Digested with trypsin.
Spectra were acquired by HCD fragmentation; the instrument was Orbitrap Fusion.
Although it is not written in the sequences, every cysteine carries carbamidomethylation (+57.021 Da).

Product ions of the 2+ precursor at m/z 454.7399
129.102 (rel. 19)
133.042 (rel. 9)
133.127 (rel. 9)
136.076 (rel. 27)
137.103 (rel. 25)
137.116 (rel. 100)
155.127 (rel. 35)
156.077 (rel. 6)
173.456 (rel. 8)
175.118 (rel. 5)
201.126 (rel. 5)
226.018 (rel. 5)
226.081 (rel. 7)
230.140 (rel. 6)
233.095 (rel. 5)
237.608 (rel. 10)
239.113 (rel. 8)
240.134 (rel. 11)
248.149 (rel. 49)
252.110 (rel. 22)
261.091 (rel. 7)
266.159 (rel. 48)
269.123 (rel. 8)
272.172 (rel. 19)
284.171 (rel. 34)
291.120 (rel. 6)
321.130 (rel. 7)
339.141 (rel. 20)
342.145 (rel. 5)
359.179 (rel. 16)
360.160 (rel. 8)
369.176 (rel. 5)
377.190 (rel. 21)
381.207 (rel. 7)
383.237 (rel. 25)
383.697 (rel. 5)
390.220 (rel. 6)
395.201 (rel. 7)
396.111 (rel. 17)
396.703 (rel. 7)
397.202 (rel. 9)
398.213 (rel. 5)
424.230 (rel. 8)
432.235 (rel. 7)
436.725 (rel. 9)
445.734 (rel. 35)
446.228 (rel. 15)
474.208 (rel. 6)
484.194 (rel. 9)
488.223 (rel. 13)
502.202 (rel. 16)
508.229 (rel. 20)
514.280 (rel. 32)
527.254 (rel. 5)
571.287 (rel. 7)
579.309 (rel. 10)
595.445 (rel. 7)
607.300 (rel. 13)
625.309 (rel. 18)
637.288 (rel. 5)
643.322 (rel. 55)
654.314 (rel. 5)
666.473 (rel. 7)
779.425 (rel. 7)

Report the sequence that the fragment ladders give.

With m/z 454.7399 and charge 2+, the precursor has a neutral mass of 907.465 Da.

y ladder, read from the C-terminal end, beginning with water plus a proton (19.018):
y1 155.127: +136.109 = K(+8.01)
y2 284.171: +129.044 = E
y3 383.237: +99.066 = V
y4 514.280: +131.043 = M
y5 643.322: +129.042 = E
y6 779.425: +136.103 = K(+8.01)
Mass difference, last y ion to MH+: 129.05 = E

From a start of one proton (1.007), the b ions read from the N-terminal end:
b2 266.159: +265.152 = possibly H + K
b3 395.201: +129.042 = E
b5 625.309: +230.108 = possibly E + T, or M + V
Delta mass, final b ion to full peptide (MH+ minus water): 265.15 = possibly H + K

The match is EK[+8.0142]EMVEK[+8.0142] (calculated mass 907.466 Da).

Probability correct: 99%
Peak labels:
137.116,y1-H2O+
155.127,y1+
233.095,int(EM-CO)
248.149,b2-H2O+
261.091,int(EM)
266.159,b2+
284.171,y2+
360.160,int(EMV)
377.190,b3-H2O+
383.237,y3+
390.220,y6++
395.201,b3+
397.202,int(K[+8.0142]EM)
445.734,precursor-H2O++
446.228,precursor-NH3++
508.229,b4-H2O+
514.280,y4+
607.300,b5-H2O+
625.309,b5+
643.322,y5+
779.425,y6+